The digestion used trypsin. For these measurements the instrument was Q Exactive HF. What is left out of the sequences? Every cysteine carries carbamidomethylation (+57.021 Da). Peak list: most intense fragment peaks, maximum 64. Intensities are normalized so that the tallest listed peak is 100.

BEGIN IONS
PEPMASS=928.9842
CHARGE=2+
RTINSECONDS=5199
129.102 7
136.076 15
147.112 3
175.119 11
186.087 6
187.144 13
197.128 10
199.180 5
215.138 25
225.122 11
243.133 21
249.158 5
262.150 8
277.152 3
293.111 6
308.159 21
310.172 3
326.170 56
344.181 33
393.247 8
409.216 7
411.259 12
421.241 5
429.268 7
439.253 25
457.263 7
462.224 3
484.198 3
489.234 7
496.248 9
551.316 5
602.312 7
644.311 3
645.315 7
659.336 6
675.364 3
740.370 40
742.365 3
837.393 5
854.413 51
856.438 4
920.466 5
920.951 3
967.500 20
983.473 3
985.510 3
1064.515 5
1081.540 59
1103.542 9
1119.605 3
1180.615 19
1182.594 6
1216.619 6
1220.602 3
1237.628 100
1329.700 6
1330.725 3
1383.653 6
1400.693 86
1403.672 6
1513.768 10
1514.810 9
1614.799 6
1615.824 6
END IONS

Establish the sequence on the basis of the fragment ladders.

The precursor sits at m/z 928.9842 with charge 2+, so the neutral mass is 1855.954 Da.

y series | from C-terminus | start H2O + H+ (19.018):
y1 175.119: +156.101 = R
y2 262.150: +87.031 = S
y3 409.216: +147.066 = F
y4 496.248: +87.032 = S
y6 740.370: +244.122 = a gap, perhaps F + P, or L/I + M
y7 854.413: +114.043 = N
y8 967.500: +113.087 = L/I
y9 1081.540: +114.040 = N
y10 1180.615: +99.075 = V
y11 1237.628: +57.013 = G
y12 1400.693: +163.065 = Y
y13 1513.768: +113.075 = L/I
Mass difference, last y ion to MH+: 343.19 = residues not identified by this step

b series, reading in from the N-terminus, initial value a proton (1.007):
b2 243.133: +242.126 = a gap, perhaps E + L/I, or K + N
b3 344.181: +101.048 = T
b4 457.263: +113.082 = L/I

That gives [242.126]TLYGVNLN[244.122]SFSR; these steps do not settle the rest. L is written for L/I.

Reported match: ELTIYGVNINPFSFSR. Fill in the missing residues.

EL accounts for the 242.126 gap (calc. 242.127).
PF accounts for the 244.122 gap (calc. 244.121).
The whole peptide comes to 1855.947 Da, against 1855.954 measured.

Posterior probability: 99%
Peak identities: 175.119 y(1), 262.150 y(2), 409.216 y(3), 496.248 y(4), 740.370 y(6), 854.413 y(7), 967.500 y(8), 1081.540 y(9), 1180.615 y(10), 1237.628 y(11), 1400.693 y(12), 1513.768 y(13), 243.133 b(2), 344.181 b(3), 457.263 b(4), 837.393 y(7)-NH3, 1064.515 y(9)-NH3, 1220.602 y(11)-NH3, 1383.653 y(12)-NH3, 225.122 b(2)-H2O, 326.170 b(3)-H2O, 439.253 b(4)-H2O, 602.312 b(5)-H2O, 659.336 b(6)-H2O, 215.138 a(2), 429.268 a(4), 920.466 precursor-NH3^2, 249.158 internal-IY-CO, 277.152 internal-IY, 136.076 imm Y